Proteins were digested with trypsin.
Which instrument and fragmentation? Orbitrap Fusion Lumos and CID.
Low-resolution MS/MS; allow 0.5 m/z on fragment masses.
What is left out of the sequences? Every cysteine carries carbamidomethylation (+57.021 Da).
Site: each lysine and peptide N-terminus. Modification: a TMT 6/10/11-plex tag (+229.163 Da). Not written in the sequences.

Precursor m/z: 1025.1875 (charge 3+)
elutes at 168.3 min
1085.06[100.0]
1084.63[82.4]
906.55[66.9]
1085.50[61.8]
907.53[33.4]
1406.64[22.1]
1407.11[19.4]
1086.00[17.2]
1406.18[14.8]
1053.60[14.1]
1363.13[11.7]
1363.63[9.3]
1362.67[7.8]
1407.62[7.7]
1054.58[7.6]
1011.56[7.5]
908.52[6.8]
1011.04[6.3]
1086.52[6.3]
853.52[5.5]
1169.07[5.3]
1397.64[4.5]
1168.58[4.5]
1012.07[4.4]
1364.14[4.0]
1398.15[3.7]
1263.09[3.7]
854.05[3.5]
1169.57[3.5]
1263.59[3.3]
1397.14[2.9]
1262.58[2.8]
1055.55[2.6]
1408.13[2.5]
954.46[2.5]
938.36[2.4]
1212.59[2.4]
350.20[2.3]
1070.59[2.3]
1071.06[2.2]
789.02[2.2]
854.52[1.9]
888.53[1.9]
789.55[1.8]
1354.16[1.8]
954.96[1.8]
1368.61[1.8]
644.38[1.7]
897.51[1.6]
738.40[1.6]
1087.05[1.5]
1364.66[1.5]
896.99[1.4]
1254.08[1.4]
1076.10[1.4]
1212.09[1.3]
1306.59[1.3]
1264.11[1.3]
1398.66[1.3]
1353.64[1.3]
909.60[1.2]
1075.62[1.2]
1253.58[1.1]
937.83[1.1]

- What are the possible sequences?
  LFDQFFGEHLLESDLFPASTSLSPF
Conf.: 99%

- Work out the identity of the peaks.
  350.20: y3
789.02: b11^2+
906.55: y9
907.53: y9 iso1
954.46: b14^2+
1011.04: b15^2+
1053.60: y10
1054.58: y10 iso1
1084.63: b7 or b16^2+
1168.58: b18^2+
1262.58: b20^2+
1363.13: b22^2+
1406.64: b23^2+